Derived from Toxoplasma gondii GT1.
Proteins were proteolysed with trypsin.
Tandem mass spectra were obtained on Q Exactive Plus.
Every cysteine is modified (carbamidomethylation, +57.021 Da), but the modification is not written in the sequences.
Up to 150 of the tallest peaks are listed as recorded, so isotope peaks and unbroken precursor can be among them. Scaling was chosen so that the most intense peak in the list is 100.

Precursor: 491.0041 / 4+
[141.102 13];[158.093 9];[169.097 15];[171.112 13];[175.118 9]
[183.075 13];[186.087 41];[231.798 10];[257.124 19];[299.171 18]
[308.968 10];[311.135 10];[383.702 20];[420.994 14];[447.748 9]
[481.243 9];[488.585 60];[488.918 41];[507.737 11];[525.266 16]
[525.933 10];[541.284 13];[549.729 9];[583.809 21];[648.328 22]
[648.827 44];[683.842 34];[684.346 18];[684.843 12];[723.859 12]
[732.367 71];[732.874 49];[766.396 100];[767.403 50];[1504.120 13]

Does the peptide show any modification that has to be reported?
No, none.

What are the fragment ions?
175.12 is y1 +R, 541.28 is y5, 766.40 is y7 +PQ, 383.70 is y7^2, 447.75 is y8^2 +K, 583.81 is y11^2 +SNA, 648.33 is y12^2 +E, 683.84 is y13^2 +A, 732.37 is y14^2 +P, 488.59 is y14^3, 171.11 is b2 +LG, 299.17 is b3 +Q, 158.09 is y1-NH3, 723.86 is y14-NH3^2, 481.24 is b5-NH3, 141.10 is int(PA-CO), 169.10 is int(PA), 186.09 is int(GQ), 257.12 is int(GQA), 488.92 is y14^3 M+1, 684.35 is y13^2 M+1, 684.84 is y13^2 M+2, 732.87 is y14^2 M+1, 767.40 is y7 M+1

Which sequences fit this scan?
#1 LGQAQPAESNAKPQHAASR (0.99)

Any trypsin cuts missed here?
No missed cleavages.

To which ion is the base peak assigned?
The annotation at m/z 766.396 is y7, which stands for the last 7 residues (PQHAASR), charge 1+.

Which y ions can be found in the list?
y1, y5, y7, y8, y11, y12, y13 and y14.

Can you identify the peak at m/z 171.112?
The identity of the m/z 171.112 peak is b2: the first 2 residues (LG), charge 1+.